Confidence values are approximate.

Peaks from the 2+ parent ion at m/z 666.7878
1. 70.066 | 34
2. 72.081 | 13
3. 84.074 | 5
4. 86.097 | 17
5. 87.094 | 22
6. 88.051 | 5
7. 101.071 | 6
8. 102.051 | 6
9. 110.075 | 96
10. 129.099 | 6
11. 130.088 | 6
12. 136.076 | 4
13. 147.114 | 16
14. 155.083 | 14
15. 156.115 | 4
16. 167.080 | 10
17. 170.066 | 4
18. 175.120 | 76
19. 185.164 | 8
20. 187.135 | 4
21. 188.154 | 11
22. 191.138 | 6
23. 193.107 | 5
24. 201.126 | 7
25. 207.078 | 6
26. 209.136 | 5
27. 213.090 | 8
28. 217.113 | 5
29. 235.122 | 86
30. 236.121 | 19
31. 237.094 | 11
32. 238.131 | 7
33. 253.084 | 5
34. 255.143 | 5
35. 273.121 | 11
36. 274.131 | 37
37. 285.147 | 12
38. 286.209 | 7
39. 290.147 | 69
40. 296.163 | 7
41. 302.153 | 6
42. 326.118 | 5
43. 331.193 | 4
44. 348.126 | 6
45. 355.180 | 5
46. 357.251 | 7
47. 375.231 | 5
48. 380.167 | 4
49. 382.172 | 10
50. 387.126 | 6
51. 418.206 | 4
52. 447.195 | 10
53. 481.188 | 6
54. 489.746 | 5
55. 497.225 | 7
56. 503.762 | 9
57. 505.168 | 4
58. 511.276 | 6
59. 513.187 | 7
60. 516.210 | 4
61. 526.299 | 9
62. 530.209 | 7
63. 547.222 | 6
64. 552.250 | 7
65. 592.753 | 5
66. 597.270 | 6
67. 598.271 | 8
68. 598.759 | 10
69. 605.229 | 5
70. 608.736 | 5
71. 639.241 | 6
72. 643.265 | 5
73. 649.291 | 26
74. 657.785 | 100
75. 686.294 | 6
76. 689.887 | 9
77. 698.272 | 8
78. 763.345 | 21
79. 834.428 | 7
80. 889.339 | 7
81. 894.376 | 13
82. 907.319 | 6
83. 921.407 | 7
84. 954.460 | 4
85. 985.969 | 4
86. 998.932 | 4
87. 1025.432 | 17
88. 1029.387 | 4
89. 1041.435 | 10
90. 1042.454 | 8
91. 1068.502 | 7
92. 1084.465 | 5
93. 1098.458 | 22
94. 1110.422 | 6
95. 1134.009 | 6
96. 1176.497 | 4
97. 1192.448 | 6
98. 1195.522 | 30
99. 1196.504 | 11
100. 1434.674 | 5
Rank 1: HPGFMNPFDDR - very high
Modified residues: none | Formula: C59H81N17O17S | Calculated monoisotopic mass: 1331.5717 Da | Precursor mass error: -8.0 ppm | Neutral mass: 1331.561 Da
Assigned peaks:
70.066 Imm-P
110.075 a1
155.083 int. PG
175.120 y1
217.113 b2-H2O
235.122 b2
236.121 b2 isotope
273.121 y2-NH3
274.131 b3-H2O
290.147 y2
302.153 int. PGF
382.172 y6 2+
552.250 y4
598.271 y10 2+
649.291 y5
657.785 parent-H2O 2+
763.345 y6
894.376 y7
1025.432 b9-H2O
1041.435 y8
1042.454 y8 isotope
1098.458 y9
1195.522 y10

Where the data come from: In terms of species, the sample is from Apis mellifera. The sample: material: sperm; time: adult male, 2-3 weeks after emergence; method: MudPIT, strong cation exchange then C18, Agilent QTOF. Digest: trypsin.